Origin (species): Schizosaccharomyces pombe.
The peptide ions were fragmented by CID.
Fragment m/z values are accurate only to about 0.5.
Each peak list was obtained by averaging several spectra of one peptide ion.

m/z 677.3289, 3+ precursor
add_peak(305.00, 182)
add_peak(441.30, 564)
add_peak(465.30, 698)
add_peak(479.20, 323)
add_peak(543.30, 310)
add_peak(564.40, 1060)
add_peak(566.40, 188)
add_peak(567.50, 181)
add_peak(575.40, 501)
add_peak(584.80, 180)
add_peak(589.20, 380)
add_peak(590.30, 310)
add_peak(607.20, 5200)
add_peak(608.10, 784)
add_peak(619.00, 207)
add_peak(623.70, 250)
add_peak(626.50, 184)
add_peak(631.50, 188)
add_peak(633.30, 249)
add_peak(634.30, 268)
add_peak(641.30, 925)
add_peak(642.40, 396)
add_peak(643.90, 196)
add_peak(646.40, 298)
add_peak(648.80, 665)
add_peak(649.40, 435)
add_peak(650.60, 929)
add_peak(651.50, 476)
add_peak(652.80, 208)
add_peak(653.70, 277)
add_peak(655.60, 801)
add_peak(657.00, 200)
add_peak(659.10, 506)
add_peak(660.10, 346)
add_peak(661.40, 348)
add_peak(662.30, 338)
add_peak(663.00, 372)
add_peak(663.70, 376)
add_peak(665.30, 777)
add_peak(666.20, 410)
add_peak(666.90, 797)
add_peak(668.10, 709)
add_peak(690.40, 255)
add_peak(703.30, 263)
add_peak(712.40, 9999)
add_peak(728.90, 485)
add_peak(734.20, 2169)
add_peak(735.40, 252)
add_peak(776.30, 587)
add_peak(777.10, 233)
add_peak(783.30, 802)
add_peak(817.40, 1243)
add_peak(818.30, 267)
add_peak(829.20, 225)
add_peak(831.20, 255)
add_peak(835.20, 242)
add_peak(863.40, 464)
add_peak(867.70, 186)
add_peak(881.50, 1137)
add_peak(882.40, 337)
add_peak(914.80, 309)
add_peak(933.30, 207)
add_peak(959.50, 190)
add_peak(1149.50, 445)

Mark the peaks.
y4 at 465.30 | y5 at 564.40 | y8 at 881.50 | y14(2+) at 712.40 | b4 at 479.20 | b7 at 817.40 | b11 at 1149.50 | b11(2+) at 575.40 | b12(2+) at 648.80 | b15(2+) at 783.30 | b5 or y12(2+) at 607.20 | y7 or b14(2+) at 734.20 | b7 iso1 at 818.30 | y8 iso1 at 882.40

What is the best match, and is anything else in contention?
YSDLQPIGM[Oxidation]GAFGLVC[Carbamidomethyl]SAK
Confidence: confident, 99%
Other contenders: none

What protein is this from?
Mitogen-activated protein kinase sty1 (sty1, Q09892), residues 20 to 38.

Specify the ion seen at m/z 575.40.
At m/z 575.40: b11(2+), corresponding to the first 11 residues (YSDLQPIGMGA), charge 2+.

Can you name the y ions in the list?
y4, y5, y8 and y14.

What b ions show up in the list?
b4, b7, b11, b12 and b15.